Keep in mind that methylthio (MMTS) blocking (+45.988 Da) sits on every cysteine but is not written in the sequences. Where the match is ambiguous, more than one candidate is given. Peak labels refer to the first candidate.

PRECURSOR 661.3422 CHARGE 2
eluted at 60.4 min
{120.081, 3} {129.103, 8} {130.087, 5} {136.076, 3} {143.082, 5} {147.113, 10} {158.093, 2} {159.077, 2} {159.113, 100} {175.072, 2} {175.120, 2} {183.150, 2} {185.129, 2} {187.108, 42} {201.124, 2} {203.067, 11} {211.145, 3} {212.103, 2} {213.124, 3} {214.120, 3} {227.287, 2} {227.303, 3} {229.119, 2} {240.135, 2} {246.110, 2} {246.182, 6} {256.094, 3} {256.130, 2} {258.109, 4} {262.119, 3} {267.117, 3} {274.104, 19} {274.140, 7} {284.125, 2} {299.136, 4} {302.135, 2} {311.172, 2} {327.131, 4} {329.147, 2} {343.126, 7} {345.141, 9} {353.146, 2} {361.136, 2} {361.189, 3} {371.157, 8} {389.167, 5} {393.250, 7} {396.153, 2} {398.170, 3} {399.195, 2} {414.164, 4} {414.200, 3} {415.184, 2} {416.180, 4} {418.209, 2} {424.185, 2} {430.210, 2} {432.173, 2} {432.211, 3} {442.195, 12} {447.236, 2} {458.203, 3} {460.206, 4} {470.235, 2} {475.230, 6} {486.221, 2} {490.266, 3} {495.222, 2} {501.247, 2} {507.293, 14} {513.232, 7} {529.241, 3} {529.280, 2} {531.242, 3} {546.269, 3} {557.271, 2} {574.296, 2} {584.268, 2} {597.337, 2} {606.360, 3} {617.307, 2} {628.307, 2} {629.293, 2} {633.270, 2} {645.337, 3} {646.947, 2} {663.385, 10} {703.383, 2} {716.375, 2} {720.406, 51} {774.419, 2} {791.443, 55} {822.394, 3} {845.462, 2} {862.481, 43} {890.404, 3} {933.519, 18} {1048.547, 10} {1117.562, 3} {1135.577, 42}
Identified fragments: 147.113 (y1 +K), 246.182 (y2 +V), 393.250 (y3 +F), 507.293 (y4 +N), 606.360 (y5 +V), 663.385 (y6 +G), 720.406 (y7 +G), 791.443 (y8 +A), 862.481 (y9 +A), 933.519 (y10 +A), 1048.547 (y11 +D), 1135.577 (y12 +S), 187.108 (b2 +SV), 274.140 (b3 +S), 389.167 (b4 +D), 460.206 (b5 +A), 531.242 (b6 +A), 129.103 (y1-18), 130.087 (y1-17), 490.266 (y4-17), 703.383 (y7-17), 774.419 (y8-17), 1117.562 (y12-18), 256.130 (b3-18), 371.157 (b4-18), 442.195 (b5-18), 513.232 (b6-18), 584.268 (b7-18), 159.113 (a2), 432.211 (a5), 143.082 (int AA), 175.072 (int SD-28), 203.067 (int SD), 214.120 (int VN), 256.094 (int SDA-18), 258.109 (int DAA), 262.119 (int NF), 274.104 (int SDA), 284.125 (int VSD-18), 302.135 (int VSD), 329.147 (int DAAA), 345.141 (int SDAA), 361.189 (int VNF), 418.209 (int GVNF), 120.081 (F immonium)
Proposed sequence: SVSDAAAGGVNFVK
Assignment confidence: 99%
Modifications: none; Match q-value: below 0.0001; Neutral mass: 1320.670 Da; Order taken from the database: S1-V2

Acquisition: Organism of origin: Arabidopsis thaliana. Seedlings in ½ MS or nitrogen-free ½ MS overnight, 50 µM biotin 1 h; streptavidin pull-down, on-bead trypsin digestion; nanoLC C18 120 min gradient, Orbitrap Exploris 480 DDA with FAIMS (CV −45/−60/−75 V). Conditions of this sample: strain: Col-0; material: seedlings, 7-day-old; extract: streptavidin pull-down of biotinylated proteins, on-bead trypsin digest. Digested with trypsin. The instrument was Orbitrap Exploris 480, and the fragmentation method was HCD.